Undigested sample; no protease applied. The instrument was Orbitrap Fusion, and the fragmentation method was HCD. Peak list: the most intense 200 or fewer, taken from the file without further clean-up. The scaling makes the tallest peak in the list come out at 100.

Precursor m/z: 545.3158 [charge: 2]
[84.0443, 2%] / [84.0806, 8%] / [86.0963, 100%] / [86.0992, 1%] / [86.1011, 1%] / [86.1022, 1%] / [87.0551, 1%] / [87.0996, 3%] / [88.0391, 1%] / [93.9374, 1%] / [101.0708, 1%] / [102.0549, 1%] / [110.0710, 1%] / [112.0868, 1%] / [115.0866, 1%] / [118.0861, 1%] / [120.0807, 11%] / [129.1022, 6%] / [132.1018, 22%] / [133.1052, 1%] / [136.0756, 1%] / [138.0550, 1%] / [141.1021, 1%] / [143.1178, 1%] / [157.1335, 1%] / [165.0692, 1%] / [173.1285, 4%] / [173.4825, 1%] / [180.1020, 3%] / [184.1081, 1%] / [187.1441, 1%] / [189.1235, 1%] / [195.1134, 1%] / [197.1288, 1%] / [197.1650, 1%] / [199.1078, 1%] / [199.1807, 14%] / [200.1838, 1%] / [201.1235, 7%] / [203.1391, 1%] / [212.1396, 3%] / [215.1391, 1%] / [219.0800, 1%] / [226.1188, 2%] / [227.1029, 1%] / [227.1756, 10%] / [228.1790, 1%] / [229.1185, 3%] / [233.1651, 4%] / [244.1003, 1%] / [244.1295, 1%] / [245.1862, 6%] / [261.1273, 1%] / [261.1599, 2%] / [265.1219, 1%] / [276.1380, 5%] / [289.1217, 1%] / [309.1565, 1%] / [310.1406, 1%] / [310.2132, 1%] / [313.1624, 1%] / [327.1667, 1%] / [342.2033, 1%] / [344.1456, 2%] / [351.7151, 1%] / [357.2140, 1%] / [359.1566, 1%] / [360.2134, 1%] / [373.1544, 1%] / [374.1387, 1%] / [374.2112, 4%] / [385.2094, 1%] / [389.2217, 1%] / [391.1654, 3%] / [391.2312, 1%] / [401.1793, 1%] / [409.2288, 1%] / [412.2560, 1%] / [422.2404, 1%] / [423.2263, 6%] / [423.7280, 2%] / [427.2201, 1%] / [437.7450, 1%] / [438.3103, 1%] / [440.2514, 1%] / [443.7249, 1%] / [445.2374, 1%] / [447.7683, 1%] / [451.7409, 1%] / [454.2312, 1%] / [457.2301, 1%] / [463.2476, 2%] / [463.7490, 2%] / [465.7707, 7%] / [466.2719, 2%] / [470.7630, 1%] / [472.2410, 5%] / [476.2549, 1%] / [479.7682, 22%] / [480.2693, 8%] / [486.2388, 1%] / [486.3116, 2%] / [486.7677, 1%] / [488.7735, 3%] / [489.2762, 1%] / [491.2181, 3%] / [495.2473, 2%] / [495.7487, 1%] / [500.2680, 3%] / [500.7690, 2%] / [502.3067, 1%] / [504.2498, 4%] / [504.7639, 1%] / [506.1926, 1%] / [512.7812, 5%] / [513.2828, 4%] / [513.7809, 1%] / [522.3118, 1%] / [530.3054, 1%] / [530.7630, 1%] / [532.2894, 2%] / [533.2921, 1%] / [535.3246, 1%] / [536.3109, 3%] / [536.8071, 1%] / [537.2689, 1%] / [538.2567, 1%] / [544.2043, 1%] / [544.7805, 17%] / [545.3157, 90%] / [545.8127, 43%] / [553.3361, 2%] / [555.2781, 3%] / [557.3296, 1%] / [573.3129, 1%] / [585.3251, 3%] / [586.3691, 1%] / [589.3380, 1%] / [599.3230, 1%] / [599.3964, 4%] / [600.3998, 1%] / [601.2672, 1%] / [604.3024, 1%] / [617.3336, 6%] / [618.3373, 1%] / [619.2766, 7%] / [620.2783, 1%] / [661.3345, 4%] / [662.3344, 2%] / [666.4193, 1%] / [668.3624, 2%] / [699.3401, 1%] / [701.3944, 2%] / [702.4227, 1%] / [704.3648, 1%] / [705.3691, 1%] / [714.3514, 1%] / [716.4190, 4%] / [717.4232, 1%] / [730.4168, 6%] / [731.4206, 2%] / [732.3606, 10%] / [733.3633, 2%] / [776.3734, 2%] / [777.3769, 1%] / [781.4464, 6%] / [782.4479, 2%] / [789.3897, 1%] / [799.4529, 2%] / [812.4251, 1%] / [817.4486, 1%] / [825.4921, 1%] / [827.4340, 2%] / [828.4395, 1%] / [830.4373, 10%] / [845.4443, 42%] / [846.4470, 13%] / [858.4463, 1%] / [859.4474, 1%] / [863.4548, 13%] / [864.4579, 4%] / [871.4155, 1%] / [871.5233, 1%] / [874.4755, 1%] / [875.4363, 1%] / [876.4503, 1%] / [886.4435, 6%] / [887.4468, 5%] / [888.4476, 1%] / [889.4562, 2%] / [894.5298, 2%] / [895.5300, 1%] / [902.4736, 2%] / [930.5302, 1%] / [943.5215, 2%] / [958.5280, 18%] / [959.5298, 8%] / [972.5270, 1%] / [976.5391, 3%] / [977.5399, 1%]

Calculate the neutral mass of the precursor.
The value is 1088.617 Da, the product of (m/z − 1.00728) and 2.

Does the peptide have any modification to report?
Yes - oxidation on M3.

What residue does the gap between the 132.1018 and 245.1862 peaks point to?
The two peaks differ by 113.0844; this matches leucine or isoleucine (L/I), residue mass 113.0841.

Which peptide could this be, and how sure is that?
ILM[Oxidation]KDIDIL, 99%

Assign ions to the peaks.
imm K-NH3 = 84.0806, imm L/I = 86.0963, imm D = 88.0391, y1 = 132.1018, y1 M+1 = 133.1052, a2 = 199.1807, a2 M+1 = 200.1838, int DI-CO = 201.1235, b2 = 227.1756, b2 M+1 = 228.1790, int DI = 229.1185, int KD = 244.1295, y2 = 245.1862, int LM[Oxidation] = 261.1273, int M[Oxidation]K = 276.1380, b3-CH4SO = 310.2132, y3-H2O = 342.2033, int DID = 344.1456, int KDI = 357.2140, y3 = 360.2134, b3 = 374.2112, int LM[Oxidation]K = 389.2217, int M[Oxidation]KD = 391.1654, b7²⁺ = 423.2263, b7²⁺ M+1 = 423.7280, b4-CH4SO = 438.3103, int DIDI = 457.2301, b8-H2O²⁺ = 470.7630, int KDID = 472.2410, b8²⁺ = 479.7682, b8²⁺ M+1 = 480.2693, y8²⁺ = 488.7735, y8²⁺ M+1 = 489.2762, b4 = 502.3067, int LM[Oxidation]KD = 504.2498, precursor-H2O²⁺ = 536.3109, precursor²⁺ = 545.3157, precursor²⁺ M+1 = 545.8127, b5-CH4SO = 553.3361, a5 = 589.3380, b5-H2O = 599.3230, b5 = 617.3336, b5 M+1 = 618.3373, b6-CH4SO = 666.4193, a6 = 702.4227, y6 = 716.4190, y6 M+1 = 717.4232, b6 = 730.4168, b6 M+1 = 731.4206, b7-CH4SO = 781.4464, b7-CH4SO M+1 = 782.4479, y7-CH4SO = 799.4529, a7 = 817.4486, b7-H2O = 827.4340, b7-H2O M+1 = 828.4395, b7 = 845.4443, b7 M+1 = 846.4470, y7 = 863.4548, y7 M+1 = 864.4579, b8-CH4SO = 894.5298, b8-CH4SO M+1 = 895.5300, a8 = 930.5302, b8 = 958.5280, b8 M+1 = 959.5298, y8 = 976.5391, y8 M+1 = 977.5399
Likely also present: FLEDRQLGL, 2+, precursor 545.80. Ions: y2 = 189.1235, b2 = 261.1599, y5 = 586.3691, b5 = 661.3345, y6 = 701.3944, b6 = 789.3897, y7 = 830.4373, b7 = 902.4736, y8 = 943.5215